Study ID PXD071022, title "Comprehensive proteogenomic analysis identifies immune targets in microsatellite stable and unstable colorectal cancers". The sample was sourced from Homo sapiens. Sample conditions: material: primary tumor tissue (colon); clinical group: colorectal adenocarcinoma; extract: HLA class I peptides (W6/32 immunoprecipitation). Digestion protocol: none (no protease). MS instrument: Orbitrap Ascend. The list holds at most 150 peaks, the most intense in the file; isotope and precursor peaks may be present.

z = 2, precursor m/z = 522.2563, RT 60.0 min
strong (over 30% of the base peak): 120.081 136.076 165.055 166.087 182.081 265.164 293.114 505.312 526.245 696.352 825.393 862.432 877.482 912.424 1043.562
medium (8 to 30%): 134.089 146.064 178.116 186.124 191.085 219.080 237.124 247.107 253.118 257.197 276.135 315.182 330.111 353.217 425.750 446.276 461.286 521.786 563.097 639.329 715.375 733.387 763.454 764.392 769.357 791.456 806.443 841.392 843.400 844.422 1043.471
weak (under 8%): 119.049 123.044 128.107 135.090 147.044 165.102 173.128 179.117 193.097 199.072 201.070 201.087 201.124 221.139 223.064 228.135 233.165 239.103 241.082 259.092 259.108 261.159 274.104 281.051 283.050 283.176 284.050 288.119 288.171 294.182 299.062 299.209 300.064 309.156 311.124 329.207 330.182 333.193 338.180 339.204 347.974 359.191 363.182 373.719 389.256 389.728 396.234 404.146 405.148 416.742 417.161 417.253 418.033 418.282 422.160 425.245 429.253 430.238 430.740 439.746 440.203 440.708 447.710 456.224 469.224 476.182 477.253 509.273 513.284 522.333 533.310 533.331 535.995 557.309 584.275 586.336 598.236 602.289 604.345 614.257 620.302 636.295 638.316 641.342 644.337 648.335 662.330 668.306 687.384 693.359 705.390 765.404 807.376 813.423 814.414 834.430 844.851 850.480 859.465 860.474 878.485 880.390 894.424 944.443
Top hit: GKFLSAEEY
How sure: very strong
Molecular formula: C48H70N10O16; Calculated mass: 1042.4971 Da; Precursor error: +0.9 ppm; Bonds covered: 7 of 8; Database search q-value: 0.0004; Observed mass: 1042.498 Da; Order not shown by the fragments: G1-K2
Labelled peaks:
* 120.08 = immonium F
* 136.08 = immonium Y
* 182.08 = y1
* 186.12 = b2
* 288.12 = int. SAE
* 293.11 = y2-H2O
* 311.12 = y2
* 315.18 = b3-H2O
* 333.19 = b3
* 389.26 = int. KFL
* 417.16 = int. SAEE
* 418.28 = a4
* 422.16 = y3-H2O
* 429.25 = b4-NH3
* 446.28 = b4
* 505.31 = a5
* 533.31 = b5
* 586.34 = b6-H2O
* 598.24 = y5
* 604.35 = b6
* 705.39 = a7
* 715.38 = b7-H2O
* 733.39 = b7
* 844.42 = b8-H2O
* 862.43 = b8
Further peaks fit a co-eluting peptide: MSEGLGMRY, charge 2, m/z 522.24; its peaks: b2 219.08, y2 338.18, b4 405.15, y3 469.22, y4 526.25, y5 639.33, y6 696.35, y7 825.39, y8 912.42